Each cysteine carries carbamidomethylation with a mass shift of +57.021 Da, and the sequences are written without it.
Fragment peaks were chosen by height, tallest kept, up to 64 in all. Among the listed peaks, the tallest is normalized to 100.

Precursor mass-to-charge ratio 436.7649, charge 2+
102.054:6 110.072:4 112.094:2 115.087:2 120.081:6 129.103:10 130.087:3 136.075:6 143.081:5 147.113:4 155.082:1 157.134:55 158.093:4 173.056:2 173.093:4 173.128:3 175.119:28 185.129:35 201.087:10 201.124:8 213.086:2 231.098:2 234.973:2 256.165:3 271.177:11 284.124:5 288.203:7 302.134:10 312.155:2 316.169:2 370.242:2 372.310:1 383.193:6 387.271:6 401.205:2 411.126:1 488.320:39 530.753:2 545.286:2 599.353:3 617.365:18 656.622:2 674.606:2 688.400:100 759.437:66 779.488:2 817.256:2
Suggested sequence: LAAETVIR
Match confidence: very strong, 99%
Other possibilities: n/a
Modifications: none; Elemental formula: C38H69N11O12; Monoisotopic mass: 871.5127 Da; Precursor error: +2.9 ppm; Matched intensity: 88%; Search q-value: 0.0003; Protein match: Electron transfer flavoprotein-quinoneoxidoreductase ydiS (TPE_1241, S6A3N8); Position in protein: 327-334; Neutral mass: 871.515 Da; Order not fixed by the main ion series: none
Ions assigned:
175.12,y1
288.20,y2
387.27,y3
488.32,y4
617.37,y5
688.40,y6
759.44,y7
185.13,b2
256.17,b3
158.09,y1-NH3
271.18,y2-NH3
370.24,y3-NH3
599.35,y5-H2O
157.13,a2
115.09,int AA-CO
143.08,int AA
173.09,int AE-CO
173.13,int TV-CO
201.09,int AE
201.12,int TV
213.09,int ET-H2O
231.10,int ET
284.12,int AET-H2O
302.13,int AET
401.21,int AETV
102.05,Imm-E

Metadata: Sample details: organism: Treponema pedis; material: cell pellet. Enzyme used for proteolysis: trypsin. Instrument of acquisition: Q Exactive.